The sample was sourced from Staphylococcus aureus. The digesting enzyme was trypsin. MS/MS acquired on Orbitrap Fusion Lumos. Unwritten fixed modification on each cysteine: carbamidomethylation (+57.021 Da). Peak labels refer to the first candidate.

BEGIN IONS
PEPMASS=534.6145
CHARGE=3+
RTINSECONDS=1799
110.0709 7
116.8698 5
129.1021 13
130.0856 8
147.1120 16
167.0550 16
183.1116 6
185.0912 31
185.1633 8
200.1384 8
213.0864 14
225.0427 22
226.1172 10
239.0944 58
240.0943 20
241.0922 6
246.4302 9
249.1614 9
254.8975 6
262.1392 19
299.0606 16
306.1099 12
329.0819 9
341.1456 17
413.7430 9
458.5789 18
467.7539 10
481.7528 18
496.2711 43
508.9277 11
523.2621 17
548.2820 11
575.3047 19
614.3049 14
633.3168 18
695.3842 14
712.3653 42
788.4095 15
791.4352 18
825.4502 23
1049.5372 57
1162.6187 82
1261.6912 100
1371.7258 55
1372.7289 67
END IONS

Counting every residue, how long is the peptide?
14 residues.

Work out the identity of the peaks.
y1 +K (147.1120), y2 +D (262.1392), y5 +EAI (575.3047), y6 +H (712.3653), y7 +L (825.4502), y8++ +H (481.7528), y9 +S (1049.5372), y10 +I (1162.6187), y11 +V (1261.6912), y12++ +Q (695.3842), y13+++ +P (496.2711), b2 +DP (213.0864), b3 +Q (341.1456), b11++ (614.3049), y1-H2O (129.1021), y1-NH3 (130.0856), y12-H2O (1371.7258), y12-NH3 (1372.7289), a2 (185.0912), internal PQ (226.1172), imm. H (110.0709)

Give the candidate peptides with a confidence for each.
DPQVISHLHEAIDK - secure, 99%